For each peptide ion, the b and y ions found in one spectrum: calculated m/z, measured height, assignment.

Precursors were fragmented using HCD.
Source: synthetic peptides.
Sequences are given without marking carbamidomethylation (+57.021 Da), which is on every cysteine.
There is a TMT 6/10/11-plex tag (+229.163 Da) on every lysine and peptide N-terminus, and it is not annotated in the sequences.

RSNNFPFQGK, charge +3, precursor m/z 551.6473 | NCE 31
351.198[36] [b4++]
376.276[14] [y1]
403.242[43] [y5++]
424.732[86] [b5++]
433.297[100] [y2]
473.259[64] [b6++]
546.793[57] [b7++]
561.356[86] [y3]
610.822[43] [b8++]
701.389[21] [b4]
708.424[50] [y4]
805.477[100] [y5]
848.458[43] [b5]
1092.579[7] [b7]

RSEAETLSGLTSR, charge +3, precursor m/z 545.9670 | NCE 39
175.119[41] [y1]
193.639[10] [b1++]
237.155[6] [b2++]
262.151[10] [y2]
301.677[44] [b3++]
310.672[1] [y6++]
337.195[13] [b4++]
363.199[24] [y3]
386.271[3] [b1]
401.716[70] [b5++]
452.240[53] [b6++]
476.283[11] [y4]
508.782[25] [b7++]
533.304[52] [y5]
552.298[19] [b8++]
580.809[45] [b9++]
602.346[11] [b3]
620.336[100] [y6]
637.351[11] [b10++]
673.383[3] [b4]
687.875[3] [b11++]
731.391[4] [b12++]
733.420[24] [y7]
802.426[10] [b5]
834.468[15] [y8]
903.473[8] [b6]
963.511[4] [y9]
1016.557[2] [b7]
1034.548[4] [y10]
1160.611[5] [b9]
1163.590[1] [y11]
1250.622[1] [y12]

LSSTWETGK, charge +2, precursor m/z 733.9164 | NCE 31
343.254[84] [b1]
376.276[17] [y1]
430.286[36] [b2]
433.297[37] [y2]
517.318[34] [b3]
534.345[74] [y3]
618.366[46] [b4]
663.387[38] [y4]
804.445[25] [b5]
849.467[44] [y5]
933.488[60] [b6]
950.514[30] [y6]
1034.536[22] [b7]
1037.547[32] [y7]
1091.557[10] [b8]
1124.578[100] [y8]

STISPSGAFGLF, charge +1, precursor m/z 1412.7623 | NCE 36
317.202[35] [b1]
418.250[100] [b2]
531.334[74] [b3]
618.366[98] [b4]
715.419[9] [b5]
802.451[14] [b6]
859.472[43] [b7]
930.509[35] [b8]
1077.578[15] [b9]
1134.599[18] [b10]

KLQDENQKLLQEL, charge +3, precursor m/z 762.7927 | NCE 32
132.102[10] [y1]
261.145[3] [y2]
294.218[10] [b1++]
350.760[8] [b2++]
389.203[8] [y3]
414.789[18] [b3++]
472.302[100] [b4++]
502.287[3] [y4]
536.824[24] [b5++]
587.428[7] [b1]
593.845[20] [b6++]
657.875[23] [b7++]
700.512[3] [b2]
828.571[1] [b3]
836.503[39] [b8++]
893.046[31] [b9++]
943.598[8] [b4]
949.588[31] [b10++]
972.629[10] [y6]
1013.617[14] [b11++]
1072.640[4] [b5]
1078.138[3] [b12++]
1100.688[4] [y7]
1186.683[3] [b6]
1214.731[4] [y8]
1314.742[3] [b7]
1343.773[7] [y9]
1458.800[1] [y10]

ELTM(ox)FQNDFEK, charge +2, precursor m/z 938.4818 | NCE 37
359.213[100] [b1]
376.276[63] [y1]
472.297[53] [b2]
505.318[25] [y2]
573.345[54] [b3]
652.387[68] [y3]
720.380[7] [b4]
767.414[17] [y4]
867.448[3] [b5]
881.457[22] [y5]
995.507[2] [b6]
1009.515[12] [y6]
1109.550[1] [b7]
1156.584[15] [y7]
1224.577[3] [b8]